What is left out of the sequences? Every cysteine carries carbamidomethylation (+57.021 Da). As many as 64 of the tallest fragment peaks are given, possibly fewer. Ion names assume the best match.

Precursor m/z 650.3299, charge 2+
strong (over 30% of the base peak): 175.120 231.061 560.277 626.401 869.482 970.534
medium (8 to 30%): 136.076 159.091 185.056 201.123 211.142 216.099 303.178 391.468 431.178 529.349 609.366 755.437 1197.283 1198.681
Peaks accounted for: 175.120 y1; 303.178 y2; 529.349 y4; 626.401 y5; 755.437 y6; 869.482 y7; 970.534 y8; 231.061 b2; 431.178 b4; 609.366 y5-17; 201.123 int. VT; 211.142 int. PL; 216.099 int. TN
Suggested sequence: DDVTNEPLIQR, probability 99%
Mods: none; Precursor error: -1.1 ppm; Bonds covered: 8 of 10; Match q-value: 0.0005; Observed mass: 1298.645 Da; Order taken from the database: none

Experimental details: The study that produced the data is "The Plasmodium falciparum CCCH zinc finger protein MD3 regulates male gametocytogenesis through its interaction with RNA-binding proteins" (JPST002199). Experimental condition: organism: Plasmodium falciparum. Digest: trypsin. Dissociation method: HCD.